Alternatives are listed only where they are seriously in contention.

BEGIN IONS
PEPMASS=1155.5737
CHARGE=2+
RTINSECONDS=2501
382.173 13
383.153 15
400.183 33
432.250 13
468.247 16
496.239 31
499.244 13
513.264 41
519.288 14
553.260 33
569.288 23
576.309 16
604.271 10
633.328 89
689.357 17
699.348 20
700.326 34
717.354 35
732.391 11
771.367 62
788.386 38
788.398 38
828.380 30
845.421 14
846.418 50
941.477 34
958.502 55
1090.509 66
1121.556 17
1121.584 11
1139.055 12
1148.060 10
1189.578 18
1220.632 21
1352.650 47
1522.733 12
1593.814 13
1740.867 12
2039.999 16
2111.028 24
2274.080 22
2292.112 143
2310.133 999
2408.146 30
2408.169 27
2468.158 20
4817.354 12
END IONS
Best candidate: QAAELGFAGIYVNEDVGGSGLSR (0.99)
Elemental formula: C100H156N28O35 | Monoisotopic mass: 2309.1288 Da | Error: +1.8 ppm | Explained intensity: 83% | Backbone bonds with an ion: 16 of 22 | Measured neutral mass: 2309.133 Da
Ion assignments: 382.17 (b4-H2O), 383.15 (b4-NH3), 400.18 (b4), 432.25 (y4), 496.24 (b5-NH3), 513.26 (b5), 519.29 (y5), 553.26 (b6-NH3), 576.31 (y6), 633.33 (y7), 689.36 (a7), 699.35 (b7-H2O), 700.33 (b7-NH3), 717.35 (b7), 732.39 (y8), 771.37 (b8-NH3), 788.39 (y16-H2O^2), 788.40 (b8), 828.38 (b9-NH3), 845.42 (b9), 941.48 (b10-NH3), 958.50 (b10), 1090.51 (y11), 1121.56 (b11), 1189.58 (y12), 1220.63 (b12), 1352.65 (y13), 1522.73 (y15), 1593.81 (y16), 1740.87 (y17), 2040.00 (y20), 2111.03 (y21), 2310.13 (precursor)

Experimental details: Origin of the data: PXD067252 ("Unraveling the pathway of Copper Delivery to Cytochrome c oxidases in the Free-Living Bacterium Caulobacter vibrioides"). The material is from Caulobacter vibrioides NA1000. Sample details: strain: NA1000; material: whole cells. Proteolysis: trypsin. Data were collected on timsTOF Pro.